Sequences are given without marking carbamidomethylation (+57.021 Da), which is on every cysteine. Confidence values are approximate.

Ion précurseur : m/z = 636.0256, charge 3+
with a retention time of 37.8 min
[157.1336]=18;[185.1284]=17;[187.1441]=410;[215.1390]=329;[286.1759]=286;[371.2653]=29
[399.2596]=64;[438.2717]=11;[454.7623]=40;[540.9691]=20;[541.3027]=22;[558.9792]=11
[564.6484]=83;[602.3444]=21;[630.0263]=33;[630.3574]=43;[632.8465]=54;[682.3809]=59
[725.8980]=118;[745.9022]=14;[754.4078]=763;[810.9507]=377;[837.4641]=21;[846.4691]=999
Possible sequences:
1. TLALGSVQLDLRQAQHR | good
Elemental formula: C81H140N28O25
Calculated mass: 1905.0544 Da
Precursor error: +0.3 ppm
Cleavages seen: 8 of 16
Observed mass: 1905.055 Da
Order not fixed by the main ion series: Q8-D10, L11-R17
Peak annotations:
mz,ion
157.1336,int LA-CO
185.1284,int LA
187.1441,a2
215.1390,b2
286.1759,b3
371.2653,a4
399.2596,b4
438.2717,b5-H2O
454.7623,y7^2
540.9691,y14^3
541.3027,y14^3 M+1
564.6484,y15^3
602.3444,y16^3
630.0263,parent-H2O^3
630.3574,parent-H2O^3 M+1
632.8465,y10^2
682.3809,y11^2
725.8980,y12^2
754.4078,y13^2
810.9507,y14^2
837.4641,y15-H2O^2
846.4691,y15^2

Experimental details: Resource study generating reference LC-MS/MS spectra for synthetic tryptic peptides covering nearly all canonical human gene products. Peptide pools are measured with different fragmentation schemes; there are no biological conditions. Recorded for this sample: run type: standard. Fragmentation was carried out by HCD. The sample consists of synthetic peptides.